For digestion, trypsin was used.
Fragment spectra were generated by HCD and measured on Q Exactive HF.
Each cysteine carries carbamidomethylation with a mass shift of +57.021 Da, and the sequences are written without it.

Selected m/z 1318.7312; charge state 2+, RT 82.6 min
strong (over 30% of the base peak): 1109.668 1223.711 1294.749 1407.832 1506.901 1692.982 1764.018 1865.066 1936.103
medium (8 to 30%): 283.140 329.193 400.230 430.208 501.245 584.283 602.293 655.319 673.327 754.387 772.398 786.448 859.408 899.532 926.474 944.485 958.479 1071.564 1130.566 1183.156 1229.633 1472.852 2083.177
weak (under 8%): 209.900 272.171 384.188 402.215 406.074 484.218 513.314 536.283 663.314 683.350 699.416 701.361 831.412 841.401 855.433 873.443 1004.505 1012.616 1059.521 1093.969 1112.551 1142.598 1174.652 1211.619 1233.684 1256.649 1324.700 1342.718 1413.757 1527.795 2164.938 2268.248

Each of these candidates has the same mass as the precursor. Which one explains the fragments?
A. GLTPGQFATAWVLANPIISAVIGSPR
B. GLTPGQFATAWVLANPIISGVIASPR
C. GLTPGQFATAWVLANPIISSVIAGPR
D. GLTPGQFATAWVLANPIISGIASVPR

C, peptide GLTPGQFATAWVLANPIISSVIAGPR.

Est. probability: 99%
What each peak is: {"y2 +PR": 272.171, "y3 +G": 329.193, "y4 +A": 400.230, "y5 +I": 513.314, "y7 +SV": 699.416, "y8 +S": 786.448, "y9 +I": 899.532, "y10 +I": 1012.616, "y11 +P": 1109.668, "y12 +N": 1223.711, "y13 +A": 1294.749, "y14 +L": 1407.832, "y15 +V": 1506.901, "y16 +W": 1692.982, "y17 +A": 1764.018, "y18 +T": 1865.066, "y19 +A": 1936.103, "y20 +F": 2083.177, "y22 +GQ": 2268.248, "y23^2+ +P": 1183.156, "y24^2+ +T": 1233.684, "b7": 701.361, "b8 +A": 772.398, "b9 +T": 873.443, "b10 +A": 944.485, "b11 +W": 1130.566, "b12 +V": 1229.633, "b13 +L": 1342.718, "b14 +A": 1413.757, "b15 +N": 1527.795, "y23-NH3^2+": 1174.652, "b6-H2O": 536.283, "b7-H2O": 683.350, "b8-H2O": 754.387, "b9-H2O": 855.433, "b10-H2O": 926.474, "b11-H2O": 1112.551, "b12-H2O": 1211.619, "b13-H2O": 1324.700, "PGQ internal": 283.140, "TPGQ internal": 384.188, "PGQF internal": 430.208, "PGQFA internal": 501.245, "PGQFAT internal": 602.293}